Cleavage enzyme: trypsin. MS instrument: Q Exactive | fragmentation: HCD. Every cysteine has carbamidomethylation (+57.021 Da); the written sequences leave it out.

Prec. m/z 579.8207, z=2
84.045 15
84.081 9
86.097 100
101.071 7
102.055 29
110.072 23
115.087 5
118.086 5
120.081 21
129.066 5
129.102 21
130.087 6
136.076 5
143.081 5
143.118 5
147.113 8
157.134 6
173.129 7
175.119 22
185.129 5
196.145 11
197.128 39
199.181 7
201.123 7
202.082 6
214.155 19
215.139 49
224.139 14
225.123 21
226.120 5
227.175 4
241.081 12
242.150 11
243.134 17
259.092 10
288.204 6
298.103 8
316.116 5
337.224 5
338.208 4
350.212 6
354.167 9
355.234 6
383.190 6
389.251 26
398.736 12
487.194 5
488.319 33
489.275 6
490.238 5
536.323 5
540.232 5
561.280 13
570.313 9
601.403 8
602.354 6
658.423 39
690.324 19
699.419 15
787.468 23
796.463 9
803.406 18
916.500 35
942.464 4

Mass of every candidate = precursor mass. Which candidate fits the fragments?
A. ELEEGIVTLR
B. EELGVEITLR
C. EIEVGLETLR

ELEEGIVTLR, labeled A. b and y ions with a match: 8 for A, 5 for B and 6 for C.

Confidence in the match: 0.99
Annotated peaks: {"Imm-E-H2O": 84.045, "Imm-L/I": 86.097, "a1": 102.055, "int VT-CO": 173.129, "y1": 175.119, "int VT": 201.123, "a2": 215.139, "b2-H2O": 225.123, "int EE-H2O": 241.081, "b2": 243.134, "int EE": 259.092, "y2": 288.204, "int EEG-H2O": 298.103, "int EEG": 316.116, "b3-H2O": 354.167, "y3": 389.251, "y4": 488.319, "b5-H2O": 540.232, "y5": 601.403, "y6": 658.423, "y7": 787.468}